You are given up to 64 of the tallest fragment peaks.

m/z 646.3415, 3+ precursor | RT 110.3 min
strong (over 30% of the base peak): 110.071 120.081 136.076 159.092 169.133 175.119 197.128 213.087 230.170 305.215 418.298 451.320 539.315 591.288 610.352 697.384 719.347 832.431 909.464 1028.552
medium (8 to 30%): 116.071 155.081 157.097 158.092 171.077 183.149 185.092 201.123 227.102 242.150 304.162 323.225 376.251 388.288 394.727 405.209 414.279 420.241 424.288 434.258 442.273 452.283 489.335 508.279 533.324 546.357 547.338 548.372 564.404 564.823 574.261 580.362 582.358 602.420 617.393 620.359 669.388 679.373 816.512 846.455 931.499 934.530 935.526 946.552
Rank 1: (tmtpro)-FSASPDPVLQWTER, secure, 99%
Calculated mass: 1936.0015 Da
Mass error: +0.6 ppm
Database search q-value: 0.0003
Source protein: F-box only protein 17 (FBXO17, Q96EF6)
Position in protein: 214-227
Labelled peaks:
m/z 175.119: y1
m/z 304.162: y2
m/z 405.209: y3
m/z 591.288: y4
m/z 719.347: y5
m/z 832.431: y6
m/z 931.499: y7
m/z 1028.552: y8
m/z 452.283: b1
m/z 539.315: b2
m/z 610.352: b3
m/z 697.384: b4
m/z 909.464: b6
m/z 158.092: y1-NH3
m/z 574.261: y4-NH3
m/z 679.373: b4-H2O
m/z 424.288: a1
m/z 582.358: a3
m/z 669.388: a4
m/z 157.097: internal-SP-CO
m/z 169.133: internal-PV-CO
m/z 185.092: internal-SP
m/z 197.128: internal-PV
m/z 213.087: internal-PD
m/z 242.150: internal-LQ
m/z 120.081: immonium F
m/z 159.092: immonium W
m/z 305.215: tag ion

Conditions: The sample originates from Homo sapiens. The protease used was trypsin. The instrument was Orbitrap Exploris 480, and the fragmentation method was HCD.